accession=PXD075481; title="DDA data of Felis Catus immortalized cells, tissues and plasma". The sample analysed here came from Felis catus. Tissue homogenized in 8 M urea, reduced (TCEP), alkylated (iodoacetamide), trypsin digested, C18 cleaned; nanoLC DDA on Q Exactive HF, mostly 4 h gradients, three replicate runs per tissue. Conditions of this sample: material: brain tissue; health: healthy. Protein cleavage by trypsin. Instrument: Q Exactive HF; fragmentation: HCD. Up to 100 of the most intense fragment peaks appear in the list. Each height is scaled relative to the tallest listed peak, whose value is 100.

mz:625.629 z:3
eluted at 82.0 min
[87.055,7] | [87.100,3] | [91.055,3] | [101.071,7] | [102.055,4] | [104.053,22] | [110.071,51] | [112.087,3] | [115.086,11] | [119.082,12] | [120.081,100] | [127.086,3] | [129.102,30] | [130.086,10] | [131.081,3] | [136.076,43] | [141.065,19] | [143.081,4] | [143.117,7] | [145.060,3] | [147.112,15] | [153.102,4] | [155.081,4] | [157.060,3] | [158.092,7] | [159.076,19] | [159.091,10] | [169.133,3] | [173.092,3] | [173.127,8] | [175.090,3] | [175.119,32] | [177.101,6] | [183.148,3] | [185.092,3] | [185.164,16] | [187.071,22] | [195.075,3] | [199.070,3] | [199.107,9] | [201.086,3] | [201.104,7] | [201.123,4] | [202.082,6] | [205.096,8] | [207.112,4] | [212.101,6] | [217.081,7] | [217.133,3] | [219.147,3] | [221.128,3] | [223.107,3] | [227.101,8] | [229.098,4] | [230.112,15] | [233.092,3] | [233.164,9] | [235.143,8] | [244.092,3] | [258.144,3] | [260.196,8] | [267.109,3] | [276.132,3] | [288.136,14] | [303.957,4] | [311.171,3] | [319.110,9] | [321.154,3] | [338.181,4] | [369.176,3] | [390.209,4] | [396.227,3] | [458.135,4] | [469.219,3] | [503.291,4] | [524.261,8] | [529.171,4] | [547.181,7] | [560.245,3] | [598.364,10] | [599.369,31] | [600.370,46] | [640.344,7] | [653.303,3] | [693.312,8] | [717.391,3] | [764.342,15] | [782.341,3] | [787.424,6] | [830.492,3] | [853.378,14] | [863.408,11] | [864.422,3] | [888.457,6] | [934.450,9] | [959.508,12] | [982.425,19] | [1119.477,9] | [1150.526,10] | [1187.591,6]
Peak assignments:
  101.071 imm. Q
  104.053 imm. M
  110.071 imm. H
  112.087 imm. R-NH3
  120.081 imm. F
  145.060 a(2)
  158.092 y(1)-NH3
  175.119 y(1)
  258.144 a(3)
  338.181 int HLS
  390.209 y(3)
  503.291 y(4)
  640.344 y(5)
  787.424 y(6)
  888.457 y(7)
  959.508 y(8)
  1187.591 y(10)
Best candidate: DGLDATDPMATFHLSQR
Estimated probability: 99%
Formula: C79H123N23O28S; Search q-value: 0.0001; Taxon: Felis catus; Neutral mass: 1873.865 Da; Stretches of unproven order: D1-D7, P8-M9, S15-Q16